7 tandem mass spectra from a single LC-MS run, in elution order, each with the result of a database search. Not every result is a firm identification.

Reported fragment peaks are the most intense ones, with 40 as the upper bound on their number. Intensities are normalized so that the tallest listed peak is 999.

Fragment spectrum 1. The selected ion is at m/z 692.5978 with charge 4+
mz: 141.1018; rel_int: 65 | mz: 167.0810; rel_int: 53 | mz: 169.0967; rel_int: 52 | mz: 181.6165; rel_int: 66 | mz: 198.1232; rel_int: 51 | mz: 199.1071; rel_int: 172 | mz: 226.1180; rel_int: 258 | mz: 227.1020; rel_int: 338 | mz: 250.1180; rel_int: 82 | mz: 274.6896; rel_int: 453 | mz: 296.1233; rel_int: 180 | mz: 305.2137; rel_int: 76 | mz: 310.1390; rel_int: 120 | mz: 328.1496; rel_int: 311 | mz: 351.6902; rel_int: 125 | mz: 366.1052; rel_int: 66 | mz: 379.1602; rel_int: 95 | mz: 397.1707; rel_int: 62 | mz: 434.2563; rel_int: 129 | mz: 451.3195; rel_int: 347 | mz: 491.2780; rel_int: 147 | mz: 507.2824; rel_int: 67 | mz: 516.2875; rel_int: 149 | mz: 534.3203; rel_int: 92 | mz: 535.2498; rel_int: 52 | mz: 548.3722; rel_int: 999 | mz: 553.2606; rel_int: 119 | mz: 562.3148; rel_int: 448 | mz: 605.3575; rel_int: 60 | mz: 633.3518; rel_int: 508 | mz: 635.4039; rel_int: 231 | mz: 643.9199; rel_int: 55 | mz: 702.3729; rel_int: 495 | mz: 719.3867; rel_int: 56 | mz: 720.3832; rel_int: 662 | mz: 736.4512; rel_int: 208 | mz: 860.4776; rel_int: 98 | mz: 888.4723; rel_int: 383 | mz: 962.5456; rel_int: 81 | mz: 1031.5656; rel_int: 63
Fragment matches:
141.1018: internal PA-28
169.0967: internal PA
198.1232: internal PQ-28
199.1071: internal TP
226.1180: internal PQ
227.1020: internal PE
274.6896: y2^2+
305.2137: cleaved tag
310.1390: internal PET-18
328.1496: internal PET
366.1052: internal PTS(ph)
434.2563: b1
451.3195: y1
491.2780: b2
516.2875: y7-98^2+
534.3203: a3
548.3722: y2
553.2606: internal PETPQ
562.3148: b3
605.3575: a4
633.3518: b4
635.4039: y3
702.3729: b5-18
720.3832: b5
736.4512: y4
860.4776: a7
888.4723: b7
962.5456: y6
1031.5656: y7-98
First choice: (tmtpro)-EGAASPAPETPQPTS(ph)PETSPK(tmtpro)
Match probability: 0.95
Chemical formula: C104[13C]14H190N25[15N]4O44P
Calculated mass: 2766.3610 Da
Species: Homo sapiens

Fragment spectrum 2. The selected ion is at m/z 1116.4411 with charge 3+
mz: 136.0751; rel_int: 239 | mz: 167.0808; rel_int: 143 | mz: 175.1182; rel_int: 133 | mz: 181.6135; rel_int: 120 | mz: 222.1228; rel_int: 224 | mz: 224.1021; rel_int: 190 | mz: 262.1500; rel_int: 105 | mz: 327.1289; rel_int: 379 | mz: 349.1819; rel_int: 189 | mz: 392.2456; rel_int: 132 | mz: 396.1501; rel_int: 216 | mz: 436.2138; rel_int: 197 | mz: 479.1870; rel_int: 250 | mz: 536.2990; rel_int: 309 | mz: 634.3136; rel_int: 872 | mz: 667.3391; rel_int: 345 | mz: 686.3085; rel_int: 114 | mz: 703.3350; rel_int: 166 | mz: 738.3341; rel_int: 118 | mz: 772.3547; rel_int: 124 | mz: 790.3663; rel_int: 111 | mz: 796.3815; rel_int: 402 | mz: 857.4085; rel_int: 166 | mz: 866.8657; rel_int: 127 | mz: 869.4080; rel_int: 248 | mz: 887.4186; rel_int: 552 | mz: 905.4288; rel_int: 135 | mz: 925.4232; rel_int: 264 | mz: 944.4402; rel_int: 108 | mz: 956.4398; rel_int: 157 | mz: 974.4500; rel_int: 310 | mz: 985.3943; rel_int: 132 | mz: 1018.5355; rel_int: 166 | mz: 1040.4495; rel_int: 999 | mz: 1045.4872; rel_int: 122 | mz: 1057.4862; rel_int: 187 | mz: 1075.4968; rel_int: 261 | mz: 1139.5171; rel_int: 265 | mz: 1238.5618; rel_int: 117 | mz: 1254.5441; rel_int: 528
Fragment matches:
136.0751: Y immonium
175.1182: y1
262.1500: y2
327.1289: internal PGGD
349.1819: y3
392.2456: b1
436.2138: y4
536.2990: b3
634.3136: y6
667.3391: b4
703.3350: y7-98
790.3663: y8-98
796.3815: b5
887.4186: y9-98
925.4232: b6
974.4500: y10-98
985.3943: y9
1040.4495: b7
1075.4968: y11-98
1139.5171: b8
1238.5618: y12-98
1254.5441: b9
First choice: (tmtpro)-SGSMEEDVDTS(ph)PGGDYYTSPSS(ph)PTSSSR
Match probability: 0.90
Chemical formula: C124[13C]7H202N32[15N]2O62P2S
Calculated mass: 3346.3070 Da
Species: Homo sapiens

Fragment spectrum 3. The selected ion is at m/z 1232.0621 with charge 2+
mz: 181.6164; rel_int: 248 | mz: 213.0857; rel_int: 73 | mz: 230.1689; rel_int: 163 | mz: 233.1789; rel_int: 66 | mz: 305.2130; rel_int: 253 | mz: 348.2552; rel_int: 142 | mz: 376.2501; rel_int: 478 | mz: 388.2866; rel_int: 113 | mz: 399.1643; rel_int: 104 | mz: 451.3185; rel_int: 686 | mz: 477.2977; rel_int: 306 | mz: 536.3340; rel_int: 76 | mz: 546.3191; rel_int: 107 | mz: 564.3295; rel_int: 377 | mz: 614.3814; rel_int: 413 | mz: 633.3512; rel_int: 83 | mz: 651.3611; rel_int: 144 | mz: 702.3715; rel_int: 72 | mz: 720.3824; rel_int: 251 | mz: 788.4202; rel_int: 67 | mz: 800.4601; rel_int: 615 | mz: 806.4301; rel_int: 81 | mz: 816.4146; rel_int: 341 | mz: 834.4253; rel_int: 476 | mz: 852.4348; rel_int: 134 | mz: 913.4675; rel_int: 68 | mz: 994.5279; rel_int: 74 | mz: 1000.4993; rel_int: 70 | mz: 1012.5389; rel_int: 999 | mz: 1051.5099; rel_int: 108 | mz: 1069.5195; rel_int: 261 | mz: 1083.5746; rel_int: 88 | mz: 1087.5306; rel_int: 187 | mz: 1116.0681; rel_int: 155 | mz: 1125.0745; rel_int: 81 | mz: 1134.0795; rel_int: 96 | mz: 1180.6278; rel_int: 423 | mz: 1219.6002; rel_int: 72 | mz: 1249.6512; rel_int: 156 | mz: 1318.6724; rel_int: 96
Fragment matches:
213.0857: internal PD
305.2130: cleaved tag
348.2552: a1
376.2501: b1
399.1643: internal PDW
451.3185: y1
477.2977: b2
536.3340: a3
546.3191: b3-18
564.3295: b3
614.3814: y2
633.3512: b4-18
651.3611: b4
720.3824: b5-18
800.4601: y3
834.4253: b6-18
852.4348: b6
994.5279: y5-18
1012.5389: y5
1083.5746: y6
1180.6278: y7
1249.6512: y8-98
First choice: (tmtpro)-ATSSSNPS(ph)S(ph)PAPDWYK(tmtpro)
Match probability: 0.90
Also possible: (tmtpro)-ATSSS(ph)NPSS(ph)PAPDWYK(tmtpro) (prob. 0.05)
Chemical formula: C90[13C]14H159N21[15N]4O39P2
Calculated mass: 2462.1053 Da
Species: Homo sapiens

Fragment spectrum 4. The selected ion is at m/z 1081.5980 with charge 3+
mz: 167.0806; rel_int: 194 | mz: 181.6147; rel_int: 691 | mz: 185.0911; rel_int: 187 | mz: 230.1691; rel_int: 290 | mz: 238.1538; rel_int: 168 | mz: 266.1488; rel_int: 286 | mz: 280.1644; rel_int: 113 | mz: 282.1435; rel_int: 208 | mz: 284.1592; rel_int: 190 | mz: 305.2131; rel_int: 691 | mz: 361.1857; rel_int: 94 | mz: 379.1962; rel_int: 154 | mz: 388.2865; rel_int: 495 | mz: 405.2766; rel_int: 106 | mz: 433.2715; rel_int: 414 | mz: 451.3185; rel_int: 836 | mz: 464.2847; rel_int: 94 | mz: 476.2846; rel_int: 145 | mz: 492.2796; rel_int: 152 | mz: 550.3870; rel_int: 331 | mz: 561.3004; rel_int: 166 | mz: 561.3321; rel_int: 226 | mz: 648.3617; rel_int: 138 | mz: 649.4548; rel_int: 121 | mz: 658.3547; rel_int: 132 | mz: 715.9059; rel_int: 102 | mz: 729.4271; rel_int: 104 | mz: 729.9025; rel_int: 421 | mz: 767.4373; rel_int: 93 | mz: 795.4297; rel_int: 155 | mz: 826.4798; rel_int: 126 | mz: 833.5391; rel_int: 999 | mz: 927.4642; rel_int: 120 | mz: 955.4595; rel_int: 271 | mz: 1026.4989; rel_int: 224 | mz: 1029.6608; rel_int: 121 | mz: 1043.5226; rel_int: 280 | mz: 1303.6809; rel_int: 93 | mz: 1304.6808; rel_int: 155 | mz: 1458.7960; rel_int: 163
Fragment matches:
167.0806: internal PS-18
185.0911: internal PS
266.1488: internal VPS-18
282.1435: internal PPS
284.1592: internal VPS
305.2131: cleaved tag
379.1962: internal PPPS
405.2766: a1
433.2715: b1
451.3185: y1
492.2796: internal PPSPL
550.3870: y2
561.3321: b2
648.3617: b3
649.4548: y3
729.9025: b7^2+
767.4373: a4
795.4297: b4
833.5391: y5
927.4642: a5
955.4595: b5
1026.4989: b6
1029.6608: y7
1458.7960: b7
First choice: (tmtpro)-QQSFC(cam)AK(tmtpro)PPPSPLS(ph)PVPSVVK(tmtpro)
Match probability: 0.60
Also possible: (tmtpro)-QQSFC(cam)AK(tmtpro)PPPS(ph)PLSPVPSVVK(tmtpro) (prob. 0.40)
Species: Homo sapiens

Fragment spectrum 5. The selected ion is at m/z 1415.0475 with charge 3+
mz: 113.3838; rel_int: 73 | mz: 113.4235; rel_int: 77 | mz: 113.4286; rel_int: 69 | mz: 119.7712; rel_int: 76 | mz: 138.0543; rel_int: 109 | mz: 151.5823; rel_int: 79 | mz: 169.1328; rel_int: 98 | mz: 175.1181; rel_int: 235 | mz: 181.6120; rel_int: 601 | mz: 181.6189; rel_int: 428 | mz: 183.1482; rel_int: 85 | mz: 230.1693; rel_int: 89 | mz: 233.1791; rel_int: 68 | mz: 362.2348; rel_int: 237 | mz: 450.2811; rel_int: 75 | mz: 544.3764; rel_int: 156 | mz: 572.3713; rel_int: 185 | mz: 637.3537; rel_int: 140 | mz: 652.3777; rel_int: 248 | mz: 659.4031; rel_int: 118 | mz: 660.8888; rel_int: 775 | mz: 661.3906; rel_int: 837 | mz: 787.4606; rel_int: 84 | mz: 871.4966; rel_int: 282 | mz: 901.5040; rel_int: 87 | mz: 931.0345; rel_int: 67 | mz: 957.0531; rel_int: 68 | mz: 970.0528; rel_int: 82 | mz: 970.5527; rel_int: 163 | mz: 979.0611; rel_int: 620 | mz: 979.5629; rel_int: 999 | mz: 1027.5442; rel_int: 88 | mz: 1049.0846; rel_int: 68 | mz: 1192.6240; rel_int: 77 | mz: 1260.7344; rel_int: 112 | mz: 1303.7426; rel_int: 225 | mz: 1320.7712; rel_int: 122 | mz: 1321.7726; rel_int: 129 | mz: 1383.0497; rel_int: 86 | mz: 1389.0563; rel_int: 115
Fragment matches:
175.1181: y1
362.2348: b1
450.2811: internal PPVR
544.3764: a3
572.3713: b3
637.3537: internal PPLTVE
652.3777: y12-17^2+
659.4031: b4
660.8888: y12^2+
661.3906: y12^2+ iso1
787.4606: b5
871.4966: y8
901.5040: b6
970.0528: y18-18^2+
970.5527: y18-17^2+
979.0611: y18^2+
979.5629: y18^2+ iso1
1027.5442: b8-18
1192.6240: b9
1303.7426: y12-17
1320.7712: y12
1321.7726: y12 iso1
First choice: (tmtpro)-GPLSQNGSFGPSPVSGGEC(cam)S(ph)PPLTVEPPVRPLSATLNR
Match probability: 0.50
Also possible: (tmtpro)-GPLSQNGSFGPS(ph)PVSGGEC(cam)SPPLTVEPPVRPLSATLNR (prob. 0.30); (tmtpro)-GPLSQNGSFGPSPVS(ph)GGEC(cam)SPPLTVEPPVRPLSATLNR (prob. 0.10)
Species: Homo sapiens

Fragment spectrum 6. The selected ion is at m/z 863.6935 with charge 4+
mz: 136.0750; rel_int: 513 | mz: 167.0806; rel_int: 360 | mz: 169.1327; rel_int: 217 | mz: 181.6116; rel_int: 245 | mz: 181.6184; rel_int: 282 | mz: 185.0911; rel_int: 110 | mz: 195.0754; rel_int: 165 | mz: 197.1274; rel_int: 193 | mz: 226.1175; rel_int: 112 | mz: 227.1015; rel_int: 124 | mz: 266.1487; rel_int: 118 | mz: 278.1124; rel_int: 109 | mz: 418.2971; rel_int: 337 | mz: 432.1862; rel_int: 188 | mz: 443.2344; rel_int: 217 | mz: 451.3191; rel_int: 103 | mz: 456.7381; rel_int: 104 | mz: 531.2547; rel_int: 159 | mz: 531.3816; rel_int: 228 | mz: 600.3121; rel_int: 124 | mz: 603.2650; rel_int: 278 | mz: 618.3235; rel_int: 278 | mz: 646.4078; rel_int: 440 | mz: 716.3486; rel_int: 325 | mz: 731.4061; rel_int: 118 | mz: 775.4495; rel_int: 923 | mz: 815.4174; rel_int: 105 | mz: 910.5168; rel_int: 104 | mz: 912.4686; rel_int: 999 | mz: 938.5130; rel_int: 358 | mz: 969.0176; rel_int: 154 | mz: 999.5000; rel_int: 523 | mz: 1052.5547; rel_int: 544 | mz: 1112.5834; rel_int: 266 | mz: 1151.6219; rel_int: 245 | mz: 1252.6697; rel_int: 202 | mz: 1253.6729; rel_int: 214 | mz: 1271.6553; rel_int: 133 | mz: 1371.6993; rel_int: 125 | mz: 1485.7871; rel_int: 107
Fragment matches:
136.0750: Y immonium
167.0806: internal SP-18
169.1327: internal PV-28
185.0911: internal SP
197.1274: internal PV
278.1124: internal YN
418.2971: b1
443.2344: y4
456.7381: y8^2+
531.3816: b2
603.2650: y5
646.4078: b3
716.3486: y6
775.4495: b4
815.4174: y7
910.5168: a5
912.4686: y8
938.5130: b5
999.5000: y9
1052.5547: b6
1112.5834: y10
1151.6219: b7
1252.6697: b8
1253.6729: b8 iso1
1371.6993: y13
First choice: (tmtpro)-LLDEYNVTPS(ph)PPGTVLTSALSPVIC(cam)GPNR
Match probability: 0.85
Also possible: (tmtpro)-LLDEYNVTPSPPGT(ph)VLTSALSPVIC(cam)GPNR (prob. 0.10)
Chemical formula: C143[13C]7H245N36[15N]2O50PS
Calculated mass: 3450.7431 Da
Species: Homo sapiens

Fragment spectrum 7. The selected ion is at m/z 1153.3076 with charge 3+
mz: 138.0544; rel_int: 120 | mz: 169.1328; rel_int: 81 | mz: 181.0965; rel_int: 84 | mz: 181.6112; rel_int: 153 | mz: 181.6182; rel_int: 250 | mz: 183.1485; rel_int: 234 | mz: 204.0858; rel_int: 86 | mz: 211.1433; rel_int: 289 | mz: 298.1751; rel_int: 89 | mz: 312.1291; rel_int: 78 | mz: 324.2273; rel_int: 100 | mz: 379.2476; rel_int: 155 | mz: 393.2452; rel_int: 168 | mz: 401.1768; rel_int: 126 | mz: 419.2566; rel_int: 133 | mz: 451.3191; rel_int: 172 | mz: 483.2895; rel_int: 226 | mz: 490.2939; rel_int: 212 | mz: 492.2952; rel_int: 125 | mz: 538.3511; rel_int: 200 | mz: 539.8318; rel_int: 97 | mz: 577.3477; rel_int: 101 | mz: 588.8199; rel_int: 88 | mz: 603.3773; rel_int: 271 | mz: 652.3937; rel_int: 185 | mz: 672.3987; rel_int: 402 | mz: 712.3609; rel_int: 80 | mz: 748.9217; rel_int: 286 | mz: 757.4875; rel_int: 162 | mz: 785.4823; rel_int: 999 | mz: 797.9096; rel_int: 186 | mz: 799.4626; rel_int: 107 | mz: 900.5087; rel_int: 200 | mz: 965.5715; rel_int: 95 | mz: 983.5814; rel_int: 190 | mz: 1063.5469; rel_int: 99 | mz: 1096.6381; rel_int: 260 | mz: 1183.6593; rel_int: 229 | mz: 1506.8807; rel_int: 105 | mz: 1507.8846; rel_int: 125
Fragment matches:
183.1485: internal LP-28
211.1433: internal LP
298.1751: internal LSP
324.2273: internal LPL
419.2566: b1
451.3191: y1
490.2939: b2
538.3511: y2
603.3773: b3
652.3937: y3
672.3987: b4-98
785.4823: b5-98
799.4626: y4
900.5087: y5
983.5814: b7-98
1063.5469: b7-18
1096.6381: y7
1183.6593: y8
1506.8807: y11
1507.8846: y11 iso1
First choice: (tmtpro)-NAIS(ph)LPTIGGSQALMLPLLSPVTFNSK(tmtpro)
Match probability: 0.99
Chemical formula: C141[13C]14H260N33[15N]4O46PS
Calculated mass: 3456.8953 Da
Species: Homo sapiens

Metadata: Species: Homo sapiens. Conditions of this sample: strain: RPE1; material: cells; tmt mix: wild type and Cdh1 mutant, barasertib and untreated. For digestion, trypsin was used. Spectra were acquired by HCD fragmentation; the instrument was Orbitrap Eclipse.